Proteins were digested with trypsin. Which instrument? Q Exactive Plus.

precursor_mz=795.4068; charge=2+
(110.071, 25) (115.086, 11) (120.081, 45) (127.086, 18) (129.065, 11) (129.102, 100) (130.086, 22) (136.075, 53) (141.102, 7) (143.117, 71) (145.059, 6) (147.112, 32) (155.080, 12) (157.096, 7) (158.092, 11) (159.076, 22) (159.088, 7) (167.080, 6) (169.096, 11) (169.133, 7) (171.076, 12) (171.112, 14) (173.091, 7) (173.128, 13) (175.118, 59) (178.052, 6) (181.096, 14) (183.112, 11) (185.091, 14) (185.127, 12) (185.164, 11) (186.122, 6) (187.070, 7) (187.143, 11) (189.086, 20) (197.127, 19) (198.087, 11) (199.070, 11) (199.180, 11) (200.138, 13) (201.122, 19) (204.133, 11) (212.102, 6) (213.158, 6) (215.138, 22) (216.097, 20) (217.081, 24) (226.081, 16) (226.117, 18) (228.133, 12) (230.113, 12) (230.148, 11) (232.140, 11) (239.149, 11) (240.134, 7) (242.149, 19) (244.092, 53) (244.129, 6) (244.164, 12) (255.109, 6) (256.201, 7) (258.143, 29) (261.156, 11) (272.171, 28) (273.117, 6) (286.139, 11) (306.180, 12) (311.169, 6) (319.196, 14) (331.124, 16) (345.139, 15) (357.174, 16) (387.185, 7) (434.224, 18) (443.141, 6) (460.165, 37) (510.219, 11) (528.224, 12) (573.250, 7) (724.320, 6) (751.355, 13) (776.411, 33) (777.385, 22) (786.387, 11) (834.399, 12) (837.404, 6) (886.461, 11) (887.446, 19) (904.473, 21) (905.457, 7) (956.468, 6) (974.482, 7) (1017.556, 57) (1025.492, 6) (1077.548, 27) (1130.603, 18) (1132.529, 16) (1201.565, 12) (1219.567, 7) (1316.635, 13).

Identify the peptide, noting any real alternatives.
SENEILQTQLDTAK - 99%

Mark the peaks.
129.102 y1-H2O, 130.086 y1-NH3, 147.112 y1, 189.086 a2, 199.070 b2-H2O, 200.138 y2-H2O, 201.122 y2-NH3, 217.081 b2, 319.196 y3, 331.124 b3, 357.174 internal NEI, 434.224 y4, 443.141 b4-NH3, 460.165 b4, 573.250 b5, 776.411 y7, 886.461 y8-H2O, 887.446 y8-NH3, 904.473 y8, 1017.556 y9, 1025.492 b9-H2O

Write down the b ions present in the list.
b2, b3, b4 and b5.